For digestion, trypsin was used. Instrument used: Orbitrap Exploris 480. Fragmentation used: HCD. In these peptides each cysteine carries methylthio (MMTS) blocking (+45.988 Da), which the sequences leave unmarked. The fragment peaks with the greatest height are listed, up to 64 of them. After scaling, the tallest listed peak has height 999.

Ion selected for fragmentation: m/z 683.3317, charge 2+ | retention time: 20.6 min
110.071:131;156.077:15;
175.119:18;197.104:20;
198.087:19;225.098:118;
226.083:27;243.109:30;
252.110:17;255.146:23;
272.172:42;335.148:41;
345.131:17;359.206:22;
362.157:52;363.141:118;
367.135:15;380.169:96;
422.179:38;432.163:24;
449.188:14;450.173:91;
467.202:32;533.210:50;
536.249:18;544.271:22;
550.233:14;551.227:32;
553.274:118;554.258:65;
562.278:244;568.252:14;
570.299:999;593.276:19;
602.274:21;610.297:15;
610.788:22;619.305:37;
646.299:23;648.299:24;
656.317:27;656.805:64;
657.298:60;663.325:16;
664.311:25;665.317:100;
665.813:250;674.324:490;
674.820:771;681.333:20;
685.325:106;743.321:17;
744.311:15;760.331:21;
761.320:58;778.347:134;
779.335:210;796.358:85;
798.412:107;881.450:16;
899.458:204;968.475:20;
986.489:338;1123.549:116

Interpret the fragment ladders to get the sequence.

For precursor m/z 683.3317 and charge 2+: neutral mass 1364.649 Da.

y series, read from the C-terminus, starting from water plus a proton (19.018):
y1 175.119: +156.101 = R
y2 272.172: +97.053 = P
y3 359.206: +87.034 = S
y5 570.299: +211.093 = a gap (could be N + P, in either order)
y6 685.325: +115.026 = D
y7 798.412: +113.087 = L/I
y8 899.458: +101.046 = T
y9 986.489: +87.031 = S
y10 1123.549: +137.060 = H
From the end of the y ladder to the whole peptide (MH+): 242.11 = a gap (could be E + L/I, or N + Q, in either order)

b ladder as read from the N-terminus, with a proton (1.007) as the base:
b2 243.109: +242.102 = a gap (could be N + Q, in either order)
b3 380.169: +137.060 = H
b4 467.202: +87.033 = S
b5 568.252: +101.050 = T
b6 681.333: +113.081 = L/I
b7 796.358: +115.025 = D

Putting the steps together: (242.102 Da)HSTLD(211.093 Da)SPR. This is not a full sequence. I and L are not distinguished.

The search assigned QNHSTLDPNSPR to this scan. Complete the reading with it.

- QN: calculated 242.102, observed 242.102
- PN: calculated 211.096, observed 211.093
Peptide mass: 1364.643 Da (calculated).

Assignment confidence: very strong
Marked peaks:
Imm-H: 110.07
y1: 175.12
b2-H2O: 225.10
b2-NH3: 226.08
b2: 243.11
int NH: 252.11
y2-NH3: 255.15
y2: 272.17
y3: 359.21
b3-H2O: 362.16
b3-NH3: 363.14
b3: 380.17
b4-H2O: 449.19
b4-NH3: 450.17
b4: 467.20
b5-H2O: 550.23
b5-NH3: 551.23
y5-NH3: 553.27
y10++: 562.28
b5: 568.25
y5: 570.30
y11-H2O++: 610.30
y11-NH3++: 610.79
y11++: 619.31
b6-H2O: 663.33
b6-NH3: 664.31
p-H2O++: 674.32
p-NH3++: 674.82
b6: 681.33
y6: 685.33
b7-H2O: 778.35
b7-NH3: 779.34
b7: 796.36
y7: 798.41
y8-H2O: 881.45
y8: 899.46
y9-H2O: 968.48
y9: 986.49
y10: 1123.55